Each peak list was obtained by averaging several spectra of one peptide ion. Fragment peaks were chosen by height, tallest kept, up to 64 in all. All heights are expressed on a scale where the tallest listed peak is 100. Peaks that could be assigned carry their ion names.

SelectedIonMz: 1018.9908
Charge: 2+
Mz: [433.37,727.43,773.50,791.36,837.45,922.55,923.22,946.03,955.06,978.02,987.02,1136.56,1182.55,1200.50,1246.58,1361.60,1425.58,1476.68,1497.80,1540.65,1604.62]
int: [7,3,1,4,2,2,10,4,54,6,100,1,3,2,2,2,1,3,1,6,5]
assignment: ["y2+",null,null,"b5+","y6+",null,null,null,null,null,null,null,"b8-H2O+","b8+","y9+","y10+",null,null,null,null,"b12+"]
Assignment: (tmt)-M(ox)VAEDM(ox)YVM(ox)AADGK(tmt) - 90%
PTMs: a TMT 6/10/11-plex tag on the N-terminus, oxidation on M1, oxidation on M6, oxidation on M9 and a TMT 6/10/11-plex tag on K14
Calculated mass: 2035.9670 Da
Matched intensity: 12%
Backbone bonds with an ion: 4 of 13
Species: Zea mays

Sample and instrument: organism=Zea mays. Fragmentation used: CID. Expect fragment mass errors of up to 0.5 m/z.